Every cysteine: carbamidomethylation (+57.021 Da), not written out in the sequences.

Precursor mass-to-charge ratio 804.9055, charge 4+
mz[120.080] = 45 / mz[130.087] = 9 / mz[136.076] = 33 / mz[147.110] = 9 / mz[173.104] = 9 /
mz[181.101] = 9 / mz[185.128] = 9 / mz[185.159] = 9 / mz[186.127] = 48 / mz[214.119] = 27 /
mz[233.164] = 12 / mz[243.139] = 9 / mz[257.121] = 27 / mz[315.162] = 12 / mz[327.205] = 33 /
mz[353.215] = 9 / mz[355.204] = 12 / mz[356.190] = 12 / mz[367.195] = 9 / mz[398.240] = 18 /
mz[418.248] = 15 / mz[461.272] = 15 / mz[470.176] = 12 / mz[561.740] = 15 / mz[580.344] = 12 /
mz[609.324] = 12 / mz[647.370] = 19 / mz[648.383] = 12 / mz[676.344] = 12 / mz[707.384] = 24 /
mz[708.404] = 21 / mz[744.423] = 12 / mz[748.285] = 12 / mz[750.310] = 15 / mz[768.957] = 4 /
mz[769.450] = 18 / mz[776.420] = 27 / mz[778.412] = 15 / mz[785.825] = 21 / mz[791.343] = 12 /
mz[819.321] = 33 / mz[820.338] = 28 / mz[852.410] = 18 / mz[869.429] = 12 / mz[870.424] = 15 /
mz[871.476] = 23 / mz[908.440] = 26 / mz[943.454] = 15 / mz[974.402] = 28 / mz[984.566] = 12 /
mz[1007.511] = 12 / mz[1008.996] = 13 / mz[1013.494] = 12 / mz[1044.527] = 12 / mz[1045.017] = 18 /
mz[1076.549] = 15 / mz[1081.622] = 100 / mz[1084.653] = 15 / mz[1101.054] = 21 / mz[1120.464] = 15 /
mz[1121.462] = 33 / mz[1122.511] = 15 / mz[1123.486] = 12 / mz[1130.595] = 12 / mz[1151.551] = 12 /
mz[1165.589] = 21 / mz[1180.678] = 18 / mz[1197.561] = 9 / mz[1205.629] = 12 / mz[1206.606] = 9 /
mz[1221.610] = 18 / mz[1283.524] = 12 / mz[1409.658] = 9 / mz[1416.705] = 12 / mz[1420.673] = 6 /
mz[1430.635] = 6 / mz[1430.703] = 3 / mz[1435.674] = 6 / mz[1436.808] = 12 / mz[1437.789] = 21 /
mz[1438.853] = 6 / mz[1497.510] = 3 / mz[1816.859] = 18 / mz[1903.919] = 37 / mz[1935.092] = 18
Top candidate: GGSMHMFAPGFYGGNGIVGAQVPLGAGLAFAHK (0.90)
Modified residues: none; Molecular formula: C147H218N40O38S2; Monoisotopic mass: 3215.5797 Da; Precursor error: +4.1 ppm; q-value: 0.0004; Order not shown by the fragments: G1-H5, M6-F7, P9-F11, G13-V18, G19-Q21, G25-F30, A31-H32
What each peak is: y1 at 147.110, y3 at 355.204, y9 at 871.476, y10 at 984.566, y11 at 1081.622, y12 at 1180.678, y15 at 1436.808, b5 at 470.176, b7 at 748.285, b8 at 819.321, b11 at 1120.464, b12 at 1283.524, y1-NH3 at 130.087, int(GAQ) at 257.121, int(VGAQ) at 356.190, Imm-F at 120.080, Imm-Y at 136.076

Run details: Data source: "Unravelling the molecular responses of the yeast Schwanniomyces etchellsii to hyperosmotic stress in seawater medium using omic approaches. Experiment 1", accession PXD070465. The proteins had been digested by trypsin. MS instrument: TripleTOF 6600+.